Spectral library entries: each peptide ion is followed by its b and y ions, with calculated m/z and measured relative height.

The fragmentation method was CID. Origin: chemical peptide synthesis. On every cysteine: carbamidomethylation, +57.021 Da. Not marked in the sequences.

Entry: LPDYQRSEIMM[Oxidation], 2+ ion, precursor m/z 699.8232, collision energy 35
m/z=211.1441, ab=1, ann=b2; m/z=297.0937, ab=38, ann=y2; m/z=326.1711, ab=7, ann=b3; m/z=387.2007, ab=1, ann=b6++; m/z=410.1778, ab=8, ann=y3; m/z=430.7167, ab=1, ann=b7++; m/z=455.7097, ab=1, ann=y7++; m/z=489.2344, ab=4, ann=b4
m/z=495.2380, ab=18, ann=b8++; m/z=539.2204, ab=1, ann=y4; m/z=551.7800, ab=15, ann=b9++; m/z=594.7548, ab=1, ann=y9++; m/z=617.2930, ab=30, ann=b5; m/z=617.3002, ab=30, ann=b10++; m/z=626.2524, ab=6, ann=y5; m/z=643.2812, ab=100, ann=y10++
m/z=773.3940, ab=9, ann=b6; m/z=782.3535, ab=16, ann=y6; m/z=860.4261, ab=4, ann=b7; m/z=910.4121, ab=17, ann=y7; m/z=989.4687, ab=40, ann=b8; m/z=1073.4755, ab=14, ann=y8; m/z=1102.5527, ab=58, ann=b9; m/z=1188.5023, ab=18, ann=y9
m/z=1233.5933, ab=39, ann=b10; m/z=1285.5552, ab=4, ann=y10

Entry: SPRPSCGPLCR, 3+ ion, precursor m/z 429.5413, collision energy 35
m/z=168.0784, ab=1, ann=y2++; m/z=171.1002, ab=1, ann=b3++; m/z=175.1190, ab=6, ann=y1; m/z=185.0921, ab=37, ann=b2; m/z=219.6266, ab=1, ann=b4++; m/z=224.6205, ab=1, ann=y3++; m/z=263.1426, ab=9, ann=b5++; m/z=273.1469, ab=78, ann=y4++
m/z=301.6576, ab=47, ann=y5++; m/z=335.1496, ab=20, ann=y2; m/z=341.1932, ab=18, ann=b3; m/z=343.1580, ab=27, ann=b6++; m/z=371.6687, ab=100, ann=b7++; m/z=381.6729, ab=15, ann=y6++; m/z=420.1951, ab=19, ann=b8++; m/z=438.2459, ab=1, ann=b4
m/z=448.2337, ab=25, ann=y3; m/z=473.7153, ab=8, ann=y8++; m/z=476.7371, ab=10, ann=b9++; m/z=525.2780, ab=9, ann=b5; m/z=545.2864, ab=76, ann=y4; m/z=551.7659, ab=30, ann=y9++; m/z=556.7524, ab=10, ann=b10++; m/z=600.2922, ab=12, ann=y10++
m/z=602.3079, ab=69, ann=y5; m/z=685.3086, ab=19, ann=b6; m/z=742.3301, ab=30, ann=b7; m/z=762.3386, ab=1, ann=y6; m/z=849.3705, ab=1, ann=y7; m/z=946.4233, ab=1, ann=y8; m/z=952.4669, ab=1, ann=b9

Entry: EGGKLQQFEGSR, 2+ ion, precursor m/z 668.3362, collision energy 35
m/z=187.0713, ab=1, ann=b2; m/z=244.0928, ab=3, ann=b3; m/z=262.1510, ab=7, ann=y2; m/z=319.1725, ab=39, ann=y3; m/z=362.1747, ab=1, ann=y6++; m/z=371.1981, ab=1, ann=b7++; m/z=372.1878, ab=14, ann=b4; m/z=426.2039, ab=1, ann=y7++
m/z=448.2150, ab=26, ann=y4; m/z=482.7460, ab=2, ann=y8++; m/z=485.2718, ab=18, ann=b5; m/z=509.2536, ab=1, ann=b9++; m/z=546.7935, ab=31, ann=y9++; m/z=575.3042, ab=41, ann=y10++; m/z=581.2804, ab=1, ann=b11++; m/z=595.2834, ab=69, ann=y5
m/z=603.8149, ab=64, ann=y11++; m/z=613.3304, ab=18, ann=b6; m/z=723.3420, ab=66, ann=y6; m/z=741.3890, ab=9, ann=b7; m/z=851.4006, ab=100, ann=y7; m/z=888.4574, ab=6, ann=b8; m/z=964.4847, ab=95, ann=y8; m/z=1017.5000, ab=17, ann=b9
m/z=1074.5215, ab=2, ann=b10; m/z=1092.5796, ab=2, ann=y9; m/z=1149.6011, ab=1, ann=y10; m/z=1161.5535, ab=5, ann=b11; m/z=1206.6226, ab=1, ann=y11

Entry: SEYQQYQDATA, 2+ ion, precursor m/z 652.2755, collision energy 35
m/z=191.1026, ab=7, ann=y2; m/z=217.0819, ab=5, ann=b2; m/z=262.1397, ab=4, ann=y3; m/z=377.1667, ab=29, ann=y4; m/z=380.1452, ab=11, ann=b3; m/z=505.2253, ab=82, ann=y5; m/z=508.2038, ab=32, ann=b4; m/z=636.2624, ab=100, ann=b5
m/z=668.2886, ab=67, ann=y6; m/z=796.3472, ab=44, ann=y7; m/z=799.3257, ab=53, ann=b6; m/z=924.4058, ab=17, ann=y8; m/z=927.3843, ab=70, ann=b7; m/z=1042.4113, ab=15, ann=b8; m/z=1087.4691, ab=5, ann=y9; m/z=1113.4484, ab=45, ann=b9

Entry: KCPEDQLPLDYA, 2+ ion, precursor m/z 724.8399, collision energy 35
m/z=253.1183, ab=7, ann=y2; m/z=289.1329, ab=4, ann=b2; m/z=368.1452, ab=3, ann=y3; m/z=379.6605, ab=1, ann=b6++; m/z=386.1856, ab=1, ann=b3; m/z=436.2025, ab=1, ann=b7++; m/z=481.2293, ab=1, ann=y4; m/z=484.7289, ab=1, ann=b8++
m/z=515.2283, ab=4, ann=b4; m/z=541.2710, ab=1, ann=b9++; m/z=578.2820, ab=78, ann=y5; m/z=598.7844, ab=20, ann=b10++; m/z=630.2552, ab=6, ann=b5; m/z=680.3161, ab=43, ann=b11++; m/z=691.3661, ab=10, ann=y6; m/z=758.3138, ab=8, ann=b6
m/z=819.4247, ab=3, ann=y7; m/z=871.3978, ab=100, ann=b7; m/z=934.4517, ab=3, ann=y8; m/z=968.4506, ab=1, ann=b8; m/z=1063.4943, ab=1, ann=y9; m/z=1081.5347, ab=17, ann=b9; m/z=1160.5470, ab=11, ann=y10; m/z=1196.5616, ab=28, ann=b10
m/z=1320.5776, ab=1, ann=y11; m/z=1359.6249, ab=1, ann=b11

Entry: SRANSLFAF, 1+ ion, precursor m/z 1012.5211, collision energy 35
m/z=315.1775, ab=6, ann=b3; m/z=384.1918, ab=7, ann=y3; m/z=429.2205, ab=11, ann=b4; m/z=497.2758, ab=2, ann=y4; m/z=516.2525, ab=22, ann=b5; m/z=584.3079, ab=13, ann=y5; m/z=629.3365, ab=19, ann=b6; m/z=698.3508, ab=4, ann=y6
m/z=769.3879, ab=4, ann=y7; m/z=776.4050, ab=40, ann=b7; m/z=847.4421, ab=100, ann=b8; m/z=925.4890, ab=8, ann=y8

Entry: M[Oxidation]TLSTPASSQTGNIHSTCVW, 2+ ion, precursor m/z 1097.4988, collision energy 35
m/z=362.1744, ab=15, ann=b3; m/z=449.2065, ab=5, ann=b4; m/z=464.1962, ab=5, ann=y3; m/z=550.2542, ab=5, ann=b5; m/z=565.2439, ab=1, ann=y4; m/z=647.3069, ab=6, ann=b6; m/z=652.2759, ab=6, ann=y5; m/z=718.3440, ab=3, ann=b7
m/z=738.8304, ab=3, ann=y13++; m/z=774.3490, ab=6, ann=y14++; m/z=789.3348, ab=31, ann=y6; m/z=805.3760, ab=1, ann=b8; m/z=822.8754, ab=16, ann=y15++; m/z=865.9044, ab=5, ann=b17++; m/z=873.3992, ab=16, ann=y16++; m/z=902.4189, ab=8, ann=y7
m/z=916.9152, ab=8, ann=y17++; m/z=945.9197, ab=10, ann=b18++; m/z=973.4573, ab=22, ann=y18++; m/z=995.4539, ab=58, ann=b19++; m/z=1016.4619, ab=7, ann=y8; m/z=1020.4666, ab=13, ann=b10; m/z=1073.4833, ab=29, ann=y9; m/z=1121.5143, ab=6, ann=b11
m/z=1174.5310, ab=23, ann=y10; m/z=1292.5787, ab=7, ann=b13; m/z=1302.5896, ab=10, ann=y11; m/z=1389.6216, ab=31, ann=y12; m/z=1405.6627, ab=10, ann=b14; m/z=1476.6536, ab=41, ann=y13; m/z=1542.7217, ab=10, ann=b15; m/z=1547.6907, ab=4, ann=y14
m/z=1629.7537, ab=6, ann=b16; m/z=1644.7435, ab=100, ann=y15; m/z=1730.8014, ab=7, ann=b17; m/z=1745.7911, ab=22, ann=y16; m/z=1890.8320, ab=1, ann=b18; m/z=1945.9072, ab=4, ann=y18

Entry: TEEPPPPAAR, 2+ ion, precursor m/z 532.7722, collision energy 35
m/z=175.1190, ab=1, ann=y1; m/z=231.0975, ab=14, ann=b2; m/z=246.1561, ab=1, ann=y2; m/z=256.1530, ab=2, ann=y5++; m/z=304.6794, ab=27, ann=y6++; m/z=317.1932, ab=1, ann=y3; m/z=353.2057, ab=100, ann=y7++; m/z=360.1401, ab=29, ann=b3
m/z=414.2459, ab=2, ann=y4; m/z=417.7271, ab=25, ann=y8++; m/z=457.1929, ab=4, ann=b4; m/z=482.2484, ab=1, ann=y9++; m/z=511.2987, ab=5, ann=y5; m/z=554.2457, ab=1, ann=b5; m/z=608.3515, ab=11, ann=y6; m/z=651.2985, ab=1, ann=b6
m/z=705.4042, ab=54, ann=y7; m/z=748.3512, ab=1, ann=b7; m/z=819.3883, ab=1, ann=b8; m/z=834.4468, ab=10, ann=y8; m/z=890.4254, ab=1, ann=b9; m/z=963.4894, ab=1, ann=y9

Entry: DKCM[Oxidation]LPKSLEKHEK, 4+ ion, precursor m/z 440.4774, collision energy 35
m/z=138.4096, ab=1, ann=y3+++; m/z=147.1128, ab=5, ann=y1; m/z=181.1079, ab=1, ann=y4+++; m/z=207.1108, ab=15, ann=y3++; m/z=224.1221, ab=1, ann=y5+++; m/z=244.1292, ab=5, ann=b2; m/z=271.1583, ab=11, ann=y4++; m/z=276.1013, ab=4, ann=b4++
m/z=276.1554, ab=4, ann=y2; m/z=290.8275, ab=1, ann=y7+++; m/z=326.1579, ab=1, ann=b8+++; m/z=332.6433, ab=1, ann=b5++; m/z=333.5258, ab=1, ann=y8+++; m/z=335.6796, ab=1, ann=y5++; m/z=365.8767, ab=7, ann=y9+++; m/z=381.1697, ab=2, ann=b6++
m/z=404.1598, ab=7, ann=b3; m/z=413.2143, ab=22, ann=y3; m/z=435.7376, ab=1, ann=y7++; m/z=445.2172, ab=1, ann=b7++; m/z=452.5832, ab=3, ann=y11+++; m/z=495.2514, ab=7, ann=b12+++; m/z=505.9268, ab=100, ann=y12+++; m/z=538.2656, ab=29, ann=b13+++
m/z=541.3093, ab=3, ann=y4; m/z=545.2752, ab=31, ann=b9++; m/z=548.3115, ab=27, ann=y9++; m/z=548.6251, ab=27, ann=y13+++; m/z=551.1953, ab=6, ann=b4; m/z=604.8535, ab=4, ann=y10++; m/z=609.7965, ab=14, ann=b10++; m/z=664.2793, ab=8, ann=b5
m/z=670.3519, ab=2, ann=y5; m/z=673.8440, ab=13, ann=b11++; m/z=678.3712, ab=1, ann=y11++; m/z=742.3734, ab=7, ann=b12++; m/z=758.3865, ab=1, ann=y12++; m/z=761.3320, ab=1, ann=b6; m/z=783.4359, ab=1, ann=y6; m/z=806.8947, ab=1, ann=b13++
m/z=870.4680, ab=1, ann=y7; m/z=889.4270, ab=1, ann=b7; m/z=976.4590, ab=1, ann=b8; m/z=998.5629, ab=1, ann=y8; m/z=1089.5431, ab=1, ann=b9; m/z=1218.5857, ab=1, ann=b10

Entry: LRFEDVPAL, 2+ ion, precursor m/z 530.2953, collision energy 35
m/z=203.1390, ab=1, ann=y2; m/z=270.1924, ab=1, ann=b2; m/z=300.1918, ab=70, ann=y3; m/z=331.1689, ab=1, ann=b5++; m/z=380.7030, ab=1, ann=b6++; m/z=399.2602, ab=14, ann=y4; m/z=417.2609, ab=2, ann=b3; m/z=429.2294, ab=16, ann=b7++
m/z=464.7480, ab=32, ann=b8++; m/z=514.2871, ab=1, ann=y5; m/z=546.3035, ab=1, ann=b4; m/z=643.3297, ab=1, ann=y6; m/z=661.3304, ab=4, ann=b5; m/z=760.3988, ab=100, ann=b6; m/z=790.3981, ab=1, ann=y7; m/z=857.4516, ab=1, ann=b7
m/z=928.4887, ab=13, ann=b8; m/z=946.4993, ab=1, ann=y8

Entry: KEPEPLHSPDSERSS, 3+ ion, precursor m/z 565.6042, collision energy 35
m/z=175.0951, ab=1, ann=y3++; m/z=178.1024, ab=1, ann=b3++; m/z=193.0819, ab=1, ann=y2; m/z=239.6164, ab=1, ann=y4++; m/z=258.1448, ab=3, ann=b2; m/z=283.1324, ab=1, ann=y5++; m/z=291.1501, ab=1, ann=b5++; m/z=340.6459, ab=1, ann=y6++
m/z=347.6921, ab=1, ann=b6++; m/z=349.1830, ab=2, ann=y3; m/z=355.1976, ab=1, ann=b3; m/z=416.2216, ab=14, ann=b7++; m/z=478.2256, ab=1, ann=y4; m/z=484.2402, ab=3, ann=b4; m/z=501.2178, ab=5, ann=y9++; m/z=508.2640, ab=1, ann=b9++
m/z=557.7598, ab=1, ann=y10++; m/z=565.2576, ab=1, ann=y5; m/z=581.2930, ab=1, ann=b5; m/z=606.2862, ab=19, ann=y11++; m/z=609.2935, ab=1, ann=b11++; m/z=670.8075, ab=1, ann=y12++; m/z=673.8148, ab=1, ann=b12++; m/z=680.2845, ab=4, ann=y6
m/z=694.3770, ab=7, ann=b6; m/z=719.3339, ab=100, ann=y13++; m/z=751.8654, ab=1, ann=b13++; m/z=777.3373, ab=29, ann=y7; m/z=783.8552, ab=24, ann=y14++; m/z=795.3813, ab=2, ann=b14++; m/z=831.4359, ab=3, ann=b7; m/z=864.3694, ab=15, ann=y8
m/z=918.4680, ab=3, ann=b8; m/z=1001.4283, ab=3, ann=y9; m/z=1015.5208, ab=1, ann=b9; m/z=1114.5123, ab=1, ann=y10; m/z=1130.5476, ab=1, ann=b10; m/z=1211.5651, ab=1, ann=y11; m/z=1217.5797, ab=1, ann=b11; m/z=1340.6077, ab=1, ann=y12
m/z=1346.6223, ab=1, ann=b12

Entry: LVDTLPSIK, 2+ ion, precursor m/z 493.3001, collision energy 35
m/z=147.1128, ab=1, ann=y1; m/z=213.1598, ab=31, ann=b2; m/z=260.1969, ab=1, ann=y2; m/z=279.1865, ab=1, ann=y5++; m/z=328.1867, ab=7, ann=b3; m/z=347.2289, ab=1, ann=y3; m/z=387.2238, ab=1, ann=y7++; m/z=429.2344, ab=4, ann=b4
m/z=436.7580, ab=1, ann=y8++; m/z=444.2816, ab=21, ann=y4; m/z=542.3184, ab=10, ann=b5; m/z=557.3657, ab=7, ann=y5; m/z=639.3712, ab=1, ann=b6; m/z=658.4134, ab=11, ann=y6; m/z=726.4033, ab=1, ann=b7; m/z=773.4404, ab=100, ann=y7
m/z=839.4873, ab=1, ann=b8; m/z=872.5088, ab=3, ann=y8

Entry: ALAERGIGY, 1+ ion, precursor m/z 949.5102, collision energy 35
m/z=352.1867, ab=1, ann=y3; m/z=385.2082, ab=10, ann=b4; m/z=409.2082, ab=1, ann=y4; m/z=541.3093, ab=79, ann=b5; m/z=565.3093, ab=100, ann=y5; m/z=598.3307, ab=11, ann=b6; m/z=694.3519, ab=45, ann=y6; m/z=711.4148, ab=20, ann=b7
m/z=765.3890, ab=15, ann=y7; m/z=768.4363, ab=98, ann=b8; m/z=878.4730, ab=2, ann=y8